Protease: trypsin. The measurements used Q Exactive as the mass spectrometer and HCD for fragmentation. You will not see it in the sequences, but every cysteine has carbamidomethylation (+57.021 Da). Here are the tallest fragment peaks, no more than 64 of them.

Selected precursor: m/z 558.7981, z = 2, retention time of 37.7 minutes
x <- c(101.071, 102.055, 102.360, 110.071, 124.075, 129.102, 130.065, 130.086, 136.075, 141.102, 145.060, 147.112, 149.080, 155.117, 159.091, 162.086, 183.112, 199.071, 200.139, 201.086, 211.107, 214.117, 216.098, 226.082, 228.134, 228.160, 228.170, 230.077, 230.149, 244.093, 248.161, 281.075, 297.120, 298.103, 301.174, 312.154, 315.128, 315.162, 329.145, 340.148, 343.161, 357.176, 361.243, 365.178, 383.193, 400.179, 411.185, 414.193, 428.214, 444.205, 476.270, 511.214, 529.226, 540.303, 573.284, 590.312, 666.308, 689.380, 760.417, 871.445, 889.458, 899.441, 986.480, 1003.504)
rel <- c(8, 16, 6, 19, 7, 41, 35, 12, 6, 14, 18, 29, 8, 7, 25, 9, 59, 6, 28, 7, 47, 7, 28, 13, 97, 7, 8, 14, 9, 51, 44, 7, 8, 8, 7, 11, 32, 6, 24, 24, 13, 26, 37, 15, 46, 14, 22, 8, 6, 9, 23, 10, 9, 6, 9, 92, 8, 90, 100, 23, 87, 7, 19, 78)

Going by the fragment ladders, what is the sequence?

Charge 2+ and m/z 558.7981 put the neutral mass of the precursor at 1115.582 Da.

y series, read from the C-terminus, beginning at water plus a proton (19.018):
y1 147.112: +128.094 = K
y2 248.161: +101.049 = T
y3 361.243: +113.082 = L/I
y4 476.270: +115.027 = D
y5 590.312: +114.042 = N
y6 689.380: +99.068 = V
y7 760.417: +71.037 = A
y8 889.458: +129.041 = E
y9 1003.504: +114.046 = N
Intact peptide (MH+) less the final y ion: 113.08 = L/I

b series, N-terminal end first, starting from the mass of a proton (1.007):
b2 228.134: +227.127 = a gap that could be A + R, or L/I + N, or Q + V
b3 357.176: +129.042 = E
b4 428.214: +71.038 = A

We match the spectrum to INEAVNDLTK, calculated mass 1115.582 Da. Caveat: nothing in these steps tells L from I.

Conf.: high, 99%
Labelled peaks: 102.055 is immonium E, 129.102 is y1-H2O, 130.086 is y1-NH3, 147.112 is y1, 200.139 is a2, 201.086 is int(EA), 211.107 is b2-NH3, 214.117 is int(VN), 216.098 is int(NE-CO), 226.082 is int(NE-H2O), 228.134 is b2, 230.077 is int(ND), 230.149 is y2-H2O, 244.093 is int(NE), 248.161 is y2, 297.120 is int(NEA-H2O), 315.128 is int(NEA), 329.145 is int(VND), 340.148 is b3-NH3, 343.161 is int(NDL), 357.176 is b3, 361.243 is y3, 400.179 is int(AVND), 411.185 is b4-NH3, 428.214 is b4, 444.205 is int(NDLT), 476.270 is y4, 573.284 is y5-NH3, 590.312 is y5, 689.380 is y6, 760.417 is y7, 871.445 is y8-H2O, 889.458 is y8, 986.480 is y9-NH3, 1003.504 is y9